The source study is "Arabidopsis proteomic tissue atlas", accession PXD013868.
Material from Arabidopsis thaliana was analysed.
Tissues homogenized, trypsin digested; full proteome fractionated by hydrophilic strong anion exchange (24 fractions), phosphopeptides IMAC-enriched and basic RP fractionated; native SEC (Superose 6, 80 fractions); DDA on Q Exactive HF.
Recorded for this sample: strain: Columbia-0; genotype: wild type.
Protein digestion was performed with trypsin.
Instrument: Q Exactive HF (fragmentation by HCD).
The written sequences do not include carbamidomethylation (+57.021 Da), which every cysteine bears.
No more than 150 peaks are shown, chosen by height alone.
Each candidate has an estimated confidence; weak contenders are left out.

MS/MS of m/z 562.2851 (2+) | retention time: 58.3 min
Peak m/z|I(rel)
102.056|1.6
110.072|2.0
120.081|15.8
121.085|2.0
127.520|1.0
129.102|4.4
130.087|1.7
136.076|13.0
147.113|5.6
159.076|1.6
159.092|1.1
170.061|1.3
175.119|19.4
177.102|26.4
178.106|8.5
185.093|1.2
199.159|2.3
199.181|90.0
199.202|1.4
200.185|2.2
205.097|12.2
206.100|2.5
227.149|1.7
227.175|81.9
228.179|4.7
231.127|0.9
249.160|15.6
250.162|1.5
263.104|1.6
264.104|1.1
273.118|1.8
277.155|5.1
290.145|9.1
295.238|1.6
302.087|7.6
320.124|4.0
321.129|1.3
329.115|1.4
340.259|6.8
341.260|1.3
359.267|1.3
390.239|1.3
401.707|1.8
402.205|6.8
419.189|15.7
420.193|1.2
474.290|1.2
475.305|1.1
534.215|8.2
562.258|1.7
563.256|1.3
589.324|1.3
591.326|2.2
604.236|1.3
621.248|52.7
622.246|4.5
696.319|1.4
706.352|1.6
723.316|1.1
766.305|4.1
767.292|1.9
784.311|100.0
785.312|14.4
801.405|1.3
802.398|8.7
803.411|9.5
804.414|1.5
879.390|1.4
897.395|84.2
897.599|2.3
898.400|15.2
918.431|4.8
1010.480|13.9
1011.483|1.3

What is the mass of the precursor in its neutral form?
1122.556 Da [(m/z − 1.00728) × 2].

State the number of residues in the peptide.
Peptide length = 9 residues.

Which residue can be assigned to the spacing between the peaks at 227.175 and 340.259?
The difference is 113.084, which corresponds to leucine or isoleucine (L/I), residue mass 113.084.

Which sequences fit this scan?
LLIYSDEDR 99%

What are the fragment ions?
102.056 Imm-E
136.076 Imm-Y
175.119 y1
199.181 a2
200.185 a2 iso1
227.175 b2
228.179 b2 iso1
249.160 internal IY-28
250.162 internal IY-28 iso1
273.118 y2-17
277.155 internal IY
290.145 y2
340.259 b3
341.260 b3 iso1
390.239 internal LIY
419.189 y3
420.193 y3 iso1
534.215 y4
621.248 y5
766.305 y6-18
767.292 y6-17
784.311 y6
785.312 y6 iso1
879.390 y7-18
897.395 y7
898.400 y7 iso1
1010.480 y8
1011.483 y8 iso1

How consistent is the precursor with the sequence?
A theoretical m/z of 562.2851 puts the error at -0.1 ppm.

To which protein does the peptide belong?
F-box protein At3g03040 (At3g03040, Q9LDJ9), residues 329 to 337 (shared; other genes: 1).

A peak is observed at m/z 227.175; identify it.
m/z 227.175, ion b2, the first 2 residues (LL), charge 1+.

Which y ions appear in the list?
y1, y2, y3, y4, y5, y6, y7 and y8.